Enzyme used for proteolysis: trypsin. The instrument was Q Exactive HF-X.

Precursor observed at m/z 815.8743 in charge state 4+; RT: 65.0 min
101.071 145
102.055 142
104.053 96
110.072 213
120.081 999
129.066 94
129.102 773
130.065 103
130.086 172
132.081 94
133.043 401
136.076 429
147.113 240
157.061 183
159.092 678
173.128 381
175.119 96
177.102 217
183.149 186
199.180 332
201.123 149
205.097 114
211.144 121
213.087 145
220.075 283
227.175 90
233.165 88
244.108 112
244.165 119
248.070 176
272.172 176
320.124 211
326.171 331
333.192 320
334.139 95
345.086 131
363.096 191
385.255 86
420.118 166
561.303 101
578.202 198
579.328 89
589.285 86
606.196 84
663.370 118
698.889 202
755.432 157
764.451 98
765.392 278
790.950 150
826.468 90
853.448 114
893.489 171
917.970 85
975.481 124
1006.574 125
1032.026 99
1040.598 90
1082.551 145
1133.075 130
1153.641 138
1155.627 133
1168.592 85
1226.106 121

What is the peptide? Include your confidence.
C(+57.02)SDGWGFDATTLDEHGNMLFLKGEFVWK (99%)

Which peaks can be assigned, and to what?
147.113 (y1), 333.192 (y2), 579.328 (y4), 765.392 (y6), 893.489 (y7), 1006.574 (y8), 1153.641 (y9), 853.448 (y14^2+), 917.970 (y15^2+), 975.481 (y16^2+), 1032.026 (y17^2+), 1082.551 (y18^2+), 1133.075 (y19^2+), 1168.592 (y20^2+), 1226.106 (y21^2+), 248.070 (b2), 363.096 (b3), 420.118 (b4), 606.196 (b5), 129.102 (y1-18), 130.086 (y1-17), 345.086 (b3-18), 133.043 (a1), 220.075 (a2), 578.202 (a5), 177.102 (internal GF-28), 205.097 (internal GF), 244.108 (internal GW), 320.124 (internal GFD), 334.139 (internal FDA), 102.055 (immonium E), 104.053 (immonium M), 110.072 (immonium H), 120.081 (immonium F), 159.092 (immonium W)

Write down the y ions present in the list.
y1, y2, y4, y6, y7, y8, y9, y14, y15, y16, y17, y18, y19, y20 and y21.

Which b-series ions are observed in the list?
b2, b3, b4 and b5.

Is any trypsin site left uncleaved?
It contains 1, located after K22.